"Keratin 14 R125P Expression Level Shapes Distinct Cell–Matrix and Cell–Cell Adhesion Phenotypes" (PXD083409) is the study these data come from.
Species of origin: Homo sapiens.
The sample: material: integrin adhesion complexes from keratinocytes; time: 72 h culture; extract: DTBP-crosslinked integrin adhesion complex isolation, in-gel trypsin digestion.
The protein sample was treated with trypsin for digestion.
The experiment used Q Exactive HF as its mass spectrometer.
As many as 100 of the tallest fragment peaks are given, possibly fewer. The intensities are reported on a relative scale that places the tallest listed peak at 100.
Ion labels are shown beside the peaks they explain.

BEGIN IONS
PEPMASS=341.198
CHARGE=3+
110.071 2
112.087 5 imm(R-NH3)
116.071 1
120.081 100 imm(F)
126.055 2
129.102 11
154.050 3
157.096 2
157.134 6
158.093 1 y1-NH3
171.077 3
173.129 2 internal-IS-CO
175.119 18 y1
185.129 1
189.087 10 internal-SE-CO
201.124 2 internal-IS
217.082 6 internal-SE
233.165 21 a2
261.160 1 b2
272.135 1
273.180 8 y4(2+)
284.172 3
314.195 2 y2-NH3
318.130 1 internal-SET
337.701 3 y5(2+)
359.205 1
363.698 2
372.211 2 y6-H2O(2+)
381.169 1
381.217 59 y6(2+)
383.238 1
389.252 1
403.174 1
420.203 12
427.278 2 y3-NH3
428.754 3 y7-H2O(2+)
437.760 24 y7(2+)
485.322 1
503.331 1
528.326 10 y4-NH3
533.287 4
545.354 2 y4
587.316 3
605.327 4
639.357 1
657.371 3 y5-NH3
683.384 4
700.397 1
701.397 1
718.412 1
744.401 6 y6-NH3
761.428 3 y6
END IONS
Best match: FISETLRR - 0.99
Mods: none | Chemical formula: C45H76N14O13 | Theoretical neutral mass: 1020.5716 Da | Cleavages seen: 5 of 7 | Source protein: Plectin (PLEC, Q15149) | Order not shown by the fragments: T5-R7